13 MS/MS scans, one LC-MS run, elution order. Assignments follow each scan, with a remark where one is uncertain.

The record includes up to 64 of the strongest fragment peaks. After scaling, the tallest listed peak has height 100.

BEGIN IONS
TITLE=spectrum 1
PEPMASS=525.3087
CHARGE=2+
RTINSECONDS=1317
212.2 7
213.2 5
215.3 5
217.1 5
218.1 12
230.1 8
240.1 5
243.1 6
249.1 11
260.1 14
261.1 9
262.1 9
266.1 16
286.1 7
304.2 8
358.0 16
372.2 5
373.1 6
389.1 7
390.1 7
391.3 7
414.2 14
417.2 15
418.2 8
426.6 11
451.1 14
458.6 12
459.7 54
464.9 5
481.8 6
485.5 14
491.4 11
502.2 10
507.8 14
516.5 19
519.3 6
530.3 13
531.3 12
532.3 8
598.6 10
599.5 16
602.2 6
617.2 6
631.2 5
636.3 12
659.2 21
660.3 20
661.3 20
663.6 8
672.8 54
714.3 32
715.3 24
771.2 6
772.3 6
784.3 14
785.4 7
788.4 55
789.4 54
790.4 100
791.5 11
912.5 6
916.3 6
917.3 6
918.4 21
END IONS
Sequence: HQSVIAPVAK
Probability correct: 90%
Not ruled out: n/a
Theoretical neutral mass: 1048.6029 Da | Mass error: -0.1 ppm | Backbone bonds with an ion: 6 of 9 | Organism: Bacillus subtilis
Annotation:
- precursor-H2O^2, 516.5
- b2, 266.1
- y4, 414.2
- y8, 784.3
- b6, 636.3
- y2, 218.1
- b2-NH3, 249.1
- y6, 598.6
- y8 isotope, 785.4
- y9, 912.5
- y5^2, 243.1

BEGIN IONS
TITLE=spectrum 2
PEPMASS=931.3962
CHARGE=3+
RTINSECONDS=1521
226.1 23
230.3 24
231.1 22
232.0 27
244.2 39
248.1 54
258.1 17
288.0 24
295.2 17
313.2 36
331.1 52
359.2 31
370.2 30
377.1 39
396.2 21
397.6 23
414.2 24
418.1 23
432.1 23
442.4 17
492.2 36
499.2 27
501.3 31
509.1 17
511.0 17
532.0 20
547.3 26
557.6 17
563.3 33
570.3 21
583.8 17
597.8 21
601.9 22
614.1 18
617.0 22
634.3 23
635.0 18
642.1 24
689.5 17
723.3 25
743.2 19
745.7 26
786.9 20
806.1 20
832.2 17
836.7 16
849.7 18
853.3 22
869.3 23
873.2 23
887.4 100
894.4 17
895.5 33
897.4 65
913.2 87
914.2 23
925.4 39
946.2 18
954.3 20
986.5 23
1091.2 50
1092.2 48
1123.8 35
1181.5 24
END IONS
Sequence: SDKTDSSTAM(+15.99)QDMREEAMQAADETK
Probability correct: 45%
Not ruled out: SDKTDSSTAMQDMREEAM(+15.99)QAADETK - 35%; SDKTDSSTAMQDM(+15.99)REEAMQAADETK - 10%
Organism: Bacillus subtilis
Annotation (first sequence):
- y2, 248.1
- b3, 331.1
- precursor-H2O^3, 925.4
- y3, 377.1
- y4, 492.2
- y20^2, 1123.8
- y5, 563.3
- b5 or y10^2, 547.3
- b4-H2O, 414.2
- b12^2, 642.1
- y6 or b6, 634.3
- b4, 432.1

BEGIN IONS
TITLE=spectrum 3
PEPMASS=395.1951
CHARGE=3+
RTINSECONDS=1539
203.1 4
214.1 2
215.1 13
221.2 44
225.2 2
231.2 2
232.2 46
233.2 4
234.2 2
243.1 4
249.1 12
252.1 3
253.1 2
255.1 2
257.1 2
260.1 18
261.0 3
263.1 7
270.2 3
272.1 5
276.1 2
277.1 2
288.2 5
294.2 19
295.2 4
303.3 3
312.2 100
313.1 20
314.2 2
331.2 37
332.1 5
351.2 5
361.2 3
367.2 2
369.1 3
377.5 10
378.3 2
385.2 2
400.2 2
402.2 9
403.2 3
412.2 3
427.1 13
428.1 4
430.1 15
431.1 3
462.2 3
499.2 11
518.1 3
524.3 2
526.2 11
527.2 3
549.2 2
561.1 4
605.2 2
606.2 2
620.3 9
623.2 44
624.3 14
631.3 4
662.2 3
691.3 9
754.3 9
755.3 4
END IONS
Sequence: C(+57.02)VAVMPVDHR
Probability correct: 99%
Not ruled out: n/a
Theoretical neutral mass: 1182.5638 Da | Mass error: -0.3 ppm | Backbone bonds with an ion: 6 of 9 | Organism: Bacillus subtilis
Annotation:
- y5^2 or y2, 312.2
- y5, 623.2
- b3, 331.2
- b2, 260.1
- b4, 430.1
- y5 isotope, 624.3
- y3, 427.1
- y4, 526.2
- y6^2, 377.5
- y6, 754.3
- a4, 402.2
- b5, 561.1
- y3 isotope, 428.1
- y6 isotope, 755.3
- y4 isotope, 527.2
- b4 isotope, 431.1
- b4-H2O, 412.2

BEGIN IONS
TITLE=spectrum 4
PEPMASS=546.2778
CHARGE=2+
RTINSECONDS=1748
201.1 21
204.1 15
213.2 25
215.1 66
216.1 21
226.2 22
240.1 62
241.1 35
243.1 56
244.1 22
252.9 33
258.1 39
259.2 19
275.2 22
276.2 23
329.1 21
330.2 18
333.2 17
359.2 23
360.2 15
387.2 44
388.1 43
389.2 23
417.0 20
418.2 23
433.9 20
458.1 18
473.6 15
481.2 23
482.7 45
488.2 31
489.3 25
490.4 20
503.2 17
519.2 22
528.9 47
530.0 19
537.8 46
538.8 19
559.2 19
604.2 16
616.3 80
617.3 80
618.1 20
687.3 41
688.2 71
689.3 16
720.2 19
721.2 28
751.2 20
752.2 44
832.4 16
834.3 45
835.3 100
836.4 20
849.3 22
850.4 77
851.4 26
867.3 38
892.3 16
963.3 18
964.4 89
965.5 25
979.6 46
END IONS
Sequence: EQFAGAALER
Probability correct: 99%
Not ruled out: n/a
Theoretical neutral mass: 1090.5407 Da | Mass error: +0.3 ppm | Backbone bonds with an ion: 6 of 9 | Organism: Bacillus subtilis
Annotation:
- y6, 616.3
- b2-H2O, 240.1
- y8, 834.3
- b3-H2O, 387.2
- y7, 687.3
- b2, 258.1
- y4, 488.2
- y3, 417.0
- y5, 559.2
- b4-H2O, 458.1
- b6, 604.2

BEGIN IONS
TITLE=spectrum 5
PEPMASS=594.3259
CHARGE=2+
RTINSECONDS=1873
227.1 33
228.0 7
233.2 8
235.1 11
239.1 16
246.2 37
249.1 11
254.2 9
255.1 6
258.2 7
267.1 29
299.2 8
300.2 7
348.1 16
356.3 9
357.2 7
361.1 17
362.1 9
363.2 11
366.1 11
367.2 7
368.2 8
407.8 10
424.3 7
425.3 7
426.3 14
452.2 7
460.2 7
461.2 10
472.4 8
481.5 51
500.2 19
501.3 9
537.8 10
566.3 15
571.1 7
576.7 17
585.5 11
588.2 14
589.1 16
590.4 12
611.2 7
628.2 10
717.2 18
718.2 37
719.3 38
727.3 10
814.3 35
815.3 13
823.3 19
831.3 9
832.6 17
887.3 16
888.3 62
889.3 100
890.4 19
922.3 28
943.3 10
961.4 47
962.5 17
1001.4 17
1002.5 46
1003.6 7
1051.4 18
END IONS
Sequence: LLFSVQHSEK
Probability correct: 99%
Not ruled out: n/a
Theoretical neutral mass: 1186.6346 Da | Mass error: +2.2 ppm | Backbone bonds with an ion: 7 of 9 | Organism: Bacillus subtilis
Annotation:
- y8^2, 481.5
- y8, 961.4
- y7, 814.3
- b2, 227.1
- y4, 500.2
- y8 isotope, 962.5
- y7 isotope, 815.3
- precursor-H2O^2, 585.5
- y3, 363.2
- y5, 628.2
- y6, 727.3
- b4, 461.2
- y7^2, 407.8
- y9^2, 537.8
- b3-H2O, 356.3
- y5-NH3, 611.2
- y2-H2O, 258.2

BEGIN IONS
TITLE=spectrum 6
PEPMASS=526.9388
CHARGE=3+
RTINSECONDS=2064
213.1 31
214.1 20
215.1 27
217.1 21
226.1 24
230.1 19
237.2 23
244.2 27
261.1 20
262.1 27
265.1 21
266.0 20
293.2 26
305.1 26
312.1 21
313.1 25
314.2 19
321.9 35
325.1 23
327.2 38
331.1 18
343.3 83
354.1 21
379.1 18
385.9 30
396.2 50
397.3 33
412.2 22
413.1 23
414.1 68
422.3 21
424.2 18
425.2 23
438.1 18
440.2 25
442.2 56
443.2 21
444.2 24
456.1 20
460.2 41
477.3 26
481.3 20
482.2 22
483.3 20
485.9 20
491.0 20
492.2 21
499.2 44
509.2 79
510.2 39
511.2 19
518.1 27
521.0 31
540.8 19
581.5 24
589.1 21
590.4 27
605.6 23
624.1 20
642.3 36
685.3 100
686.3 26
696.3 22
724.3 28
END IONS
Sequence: QSDEVTYAPQTIVK
Probability correct: 90%
Not ruled out: n/a
Theoretical neutral mass: 1577.7937 Da | Mass error: +0.5 ppm | Backbone bonds with an ion: 3 of 13 | Organism: Bacillus subtilis
Annotation:
- y6, 685.3
- y6^2, 343.3
- y4 or y8^2, 460.2
- b6-H2O, 642.3
- precursor-H2O^3, 521.0
- y6 isotope, 686.3
- b3-H2O, 313.1
- b7^2, 412.2
- b3, 331.1

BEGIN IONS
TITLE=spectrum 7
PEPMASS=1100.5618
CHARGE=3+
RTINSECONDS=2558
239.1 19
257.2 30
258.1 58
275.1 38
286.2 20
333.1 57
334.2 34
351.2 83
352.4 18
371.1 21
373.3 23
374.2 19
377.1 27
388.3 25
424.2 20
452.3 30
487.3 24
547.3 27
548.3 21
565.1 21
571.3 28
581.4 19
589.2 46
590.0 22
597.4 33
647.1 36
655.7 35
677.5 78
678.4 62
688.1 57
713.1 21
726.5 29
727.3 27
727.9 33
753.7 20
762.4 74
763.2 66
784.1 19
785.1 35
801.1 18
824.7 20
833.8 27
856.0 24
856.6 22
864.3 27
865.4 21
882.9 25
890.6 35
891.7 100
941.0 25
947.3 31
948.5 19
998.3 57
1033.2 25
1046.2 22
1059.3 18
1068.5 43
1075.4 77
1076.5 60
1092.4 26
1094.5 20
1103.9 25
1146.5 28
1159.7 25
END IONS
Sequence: NVHTILIRPDGHVAWAVDASAPDC(+57.02)SEVIQK at M+1
Probability correct: 90%
Not ruled out: n/a
Theoretical neutral mass: 3297.6564 Da | Backbone bonds with an ion: 14 of 29
Annotation:
- b3, 351.2
- b12^2, 677.5
- y9, 1075.4
- b14^2, 762.4
- y9 isotope, 1076.5
- b3-H2O, 333.1
- b18^2, 998.3
- y2, 275.1
- y22^3, 785.1
- y2-H2O, 257.2
- b4, 452.3
- y10, 1146.5
- b5-H2O, 547.3
- b10, 1159.7
- y3, 388.3
- b17^2, 941.0
- b15^2, 856.0
- y4, 487.3
- y3-NH3, 371.1
- precursor-H2O^3, 1094.5
- a4, 424.2
- b3 isotope, 352.4

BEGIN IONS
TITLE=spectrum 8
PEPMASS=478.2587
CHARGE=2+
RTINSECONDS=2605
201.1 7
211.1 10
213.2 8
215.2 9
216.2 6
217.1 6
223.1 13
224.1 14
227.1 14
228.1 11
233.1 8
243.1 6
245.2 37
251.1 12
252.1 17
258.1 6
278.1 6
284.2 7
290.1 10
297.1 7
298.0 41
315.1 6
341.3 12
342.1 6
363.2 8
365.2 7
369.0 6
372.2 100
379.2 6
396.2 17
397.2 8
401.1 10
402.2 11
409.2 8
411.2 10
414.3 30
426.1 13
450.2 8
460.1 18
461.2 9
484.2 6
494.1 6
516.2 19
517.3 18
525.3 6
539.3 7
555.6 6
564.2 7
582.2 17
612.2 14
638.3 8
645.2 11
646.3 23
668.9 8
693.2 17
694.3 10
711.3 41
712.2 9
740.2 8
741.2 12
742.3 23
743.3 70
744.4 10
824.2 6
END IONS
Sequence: QVGEPAELI
Probability correct: 98%
Not ruled out: n/a
Theoretical neutral mass: 954.5022 Da | Mass error: +0.7 ppm | Backbone bonds with an ion: 4 of 8 | Organism: Bacillus subtilis
Annotation:
- b7, 711.3
- y2, 245.2
- b4, 414.3
- b4-H2O, 396.2
- b7-H2O, 693.2
- b6, 582.2
- y2-H2O, 227.1
- b2, 228.1
- b2-NH3, 211.1
- b7 isotope, 712.2
- b6-H2O, 564.2
- b5-NH3, 494.1

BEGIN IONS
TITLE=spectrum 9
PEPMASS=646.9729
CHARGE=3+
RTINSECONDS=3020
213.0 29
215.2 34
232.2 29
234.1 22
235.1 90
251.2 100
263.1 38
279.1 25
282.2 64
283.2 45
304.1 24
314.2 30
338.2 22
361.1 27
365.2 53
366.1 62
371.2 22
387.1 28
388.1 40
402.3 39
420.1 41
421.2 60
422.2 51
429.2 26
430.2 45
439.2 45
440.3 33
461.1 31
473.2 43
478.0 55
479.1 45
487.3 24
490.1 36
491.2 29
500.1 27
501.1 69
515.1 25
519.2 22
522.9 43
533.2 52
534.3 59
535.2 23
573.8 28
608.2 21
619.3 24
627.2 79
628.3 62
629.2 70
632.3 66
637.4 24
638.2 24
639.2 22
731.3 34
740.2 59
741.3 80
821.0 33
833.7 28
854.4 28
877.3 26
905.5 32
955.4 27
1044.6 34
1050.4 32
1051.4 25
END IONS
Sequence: DFESLGMDPDTVVLSGEK
Probability correct: 90%
Not ruled out: n/a
Theoretical neutral mass: 1937.8928 Da | Mass error: +2.1 ppm | Backbone bonds with an ion: 6 of 17 | Organism: Bacillus subtilis
Annotation:
- a2, 235.1
- y6, 632.3
- y5, 533.2
- y10^2, 522.9
- y4, 420.1
- b2, 263.1
- y7, 731.3
- y10, 1044.6
- b8-H2O, 877.3

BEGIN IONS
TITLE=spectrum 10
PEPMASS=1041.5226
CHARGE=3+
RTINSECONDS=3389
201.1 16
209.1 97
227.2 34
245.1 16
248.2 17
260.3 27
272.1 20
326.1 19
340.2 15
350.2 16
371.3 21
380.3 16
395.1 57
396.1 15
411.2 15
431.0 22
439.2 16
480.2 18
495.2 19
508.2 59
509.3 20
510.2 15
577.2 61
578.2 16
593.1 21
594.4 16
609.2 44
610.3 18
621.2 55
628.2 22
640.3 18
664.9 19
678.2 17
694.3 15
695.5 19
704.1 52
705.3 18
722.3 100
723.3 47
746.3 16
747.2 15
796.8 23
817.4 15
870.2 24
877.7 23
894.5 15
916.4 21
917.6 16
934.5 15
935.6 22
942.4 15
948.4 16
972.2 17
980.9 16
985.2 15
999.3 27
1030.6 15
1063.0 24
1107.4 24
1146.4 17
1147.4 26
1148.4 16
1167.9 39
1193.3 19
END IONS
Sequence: HAGELLTPPGKDEMDEFPELVAHTFTIK
Probability correct: 90%
Not ruled out: n/a
Theoretical neutral mass: 3121.5430 Da | Mass error: +0.9 ppm | Backbone bonds with an ion: 10 of 27 | Organism: Bacillus subtilis
Annotation:
- b7, 722.3
- b2, 209.1
- y4 or b5, 508.2
- b4, 395.1
- b6, 621.2
- b7 isotope, 723.3
- y5, 609.2
- y2, 260.3
- b15^2, 796.8
- y8 or b9, 916.4
- a5, 480.2
- y5 isotope, 610.3
- y6, 746.3
- b17^2, 934.5
- a7, 694.3
- y7, 817.4
- b4 isotope, 396.1

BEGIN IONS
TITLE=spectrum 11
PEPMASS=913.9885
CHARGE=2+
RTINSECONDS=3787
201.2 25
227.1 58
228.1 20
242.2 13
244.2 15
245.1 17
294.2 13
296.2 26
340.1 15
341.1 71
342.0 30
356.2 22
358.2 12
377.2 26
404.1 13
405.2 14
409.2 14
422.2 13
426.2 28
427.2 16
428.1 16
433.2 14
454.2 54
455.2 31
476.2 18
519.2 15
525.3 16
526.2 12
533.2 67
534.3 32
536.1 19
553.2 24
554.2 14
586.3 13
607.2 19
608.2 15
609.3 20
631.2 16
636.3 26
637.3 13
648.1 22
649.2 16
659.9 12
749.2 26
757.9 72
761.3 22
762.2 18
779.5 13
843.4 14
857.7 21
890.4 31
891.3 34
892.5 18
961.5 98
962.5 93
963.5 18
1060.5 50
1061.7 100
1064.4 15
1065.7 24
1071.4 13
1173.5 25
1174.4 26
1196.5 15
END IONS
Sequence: ISLPENLVAELDGVAMR
Probability correct: 99%
Not ruled out: n/a
Theoretical neutral mass: 1825.9608 Da | Mass error: +0.9 ppm | Backbone bonds with an ion: 11 of 16 | Organism: Bacillus subtilis
Annotation:
- y9, 961.5
- y14^2, 757.9
- y5, 533.2
- y10, 1060.5
- y5 isotope, 534.3
- y8, 890.4
- y3, 377.2
- b6-H2O, 636.3
- b3-H2O, 296.2
- y11, 1173.5
- b2, 201.2
- y7, 761.3
- y6, 648.1
- y4, 476.2
- y6-NH3, 631.2

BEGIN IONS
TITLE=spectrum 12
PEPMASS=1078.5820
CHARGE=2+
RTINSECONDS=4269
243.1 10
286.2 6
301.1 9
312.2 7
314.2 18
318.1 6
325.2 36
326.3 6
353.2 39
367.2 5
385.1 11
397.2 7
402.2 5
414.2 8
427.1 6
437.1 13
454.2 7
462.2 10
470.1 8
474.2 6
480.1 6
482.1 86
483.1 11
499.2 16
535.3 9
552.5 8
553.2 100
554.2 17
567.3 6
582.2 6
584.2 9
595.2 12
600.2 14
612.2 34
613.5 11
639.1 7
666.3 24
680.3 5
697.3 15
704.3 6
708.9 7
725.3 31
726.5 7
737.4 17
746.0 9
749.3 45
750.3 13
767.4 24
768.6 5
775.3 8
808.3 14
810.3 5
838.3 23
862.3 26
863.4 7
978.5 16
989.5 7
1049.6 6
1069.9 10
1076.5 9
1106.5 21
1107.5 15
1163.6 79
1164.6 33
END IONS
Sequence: IPTWNIIPNPLFFEAVER
Probability correct: 90%
Not ruled out: n/a
Theoretical neutral mass: 2155.1466 Da | Mass error: +1.3 ppm | Backbone bonds with an ion: 7 of 17 | Organism: Bacillus subtilis
Annotation:
- b5, 612.2
- b6, 725.3
- b7, 838.3
- y9, 1107.5
- a6, 697.3
- y6, 750.3
- b5-NH3, 595.2
- y3-H2O, 385.1
- a5, 584.2
- a4, 470.1
- b3, 312.2
- b6 isotope, 726.5
- y4, 474.2
- b9, 1049.6
- b4-H2O, 480.1
- y2-H2O, 286.2

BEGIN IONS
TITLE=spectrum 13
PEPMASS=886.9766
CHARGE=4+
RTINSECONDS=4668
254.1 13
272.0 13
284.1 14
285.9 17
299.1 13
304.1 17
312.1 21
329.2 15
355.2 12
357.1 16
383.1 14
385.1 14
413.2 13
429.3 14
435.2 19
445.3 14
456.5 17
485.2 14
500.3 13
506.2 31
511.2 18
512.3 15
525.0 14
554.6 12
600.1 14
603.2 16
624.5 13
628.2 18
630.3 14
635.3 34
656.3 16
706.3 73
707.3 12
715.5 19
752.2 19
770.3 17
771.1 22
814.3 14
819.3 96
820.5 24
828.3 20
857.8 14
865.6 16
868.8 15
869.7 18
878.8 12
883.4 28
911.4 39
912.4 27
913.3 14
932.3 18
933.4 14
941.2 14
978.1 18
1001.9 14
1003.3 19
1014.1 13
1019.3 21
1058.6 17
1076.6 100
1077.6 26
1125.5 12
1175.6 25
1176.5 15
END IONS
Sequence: VTALDSAGVYVPGGTAAYPSSVLMNVIPALVAGVER
Probability correct: 90%
Not ruled out: n/a
Theoretical neutral mass: 3543.8647 Da | Mass error: +3.5 ppm | Backbone bonds with an ion: 7 of 35 | Organism: Bacillus subtilis
Annotation:
- b11, 1076.6
- y9, 911.4
- y9 isotope, 912.4
- b11 isotope, 1077.6
- b8, 715.5
- b11-H2O, 1058.6
- y2, 304.1
- y9^2, 456.5
- b9 or y8, 814.3
- y6, 630.3
- b4 or y3-H2O, 385.1
- b3-H2O, 254.1
- b5, 500.3
- b3, 272.0

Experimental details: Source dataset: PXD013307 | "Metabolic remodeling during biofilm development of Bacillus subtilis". Taxonomy: Bacillus subtilis subsp. subtilis NCIB 3610 = ATCC 6051 = DSM 10. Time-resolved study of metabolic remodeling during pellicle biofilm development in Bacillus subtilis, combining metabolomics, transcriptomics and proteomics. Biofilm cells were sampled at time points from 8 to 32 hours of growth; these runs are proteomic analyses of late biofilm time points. Experimental condition: strain: NCIB 3610; material: pellicle biofilm cells; time: 32 h. The protease used was trypsin. Spectra were acquired by HCD fragmentation. Fragments were measured at unit resolution, so match them within 0.5 m/z.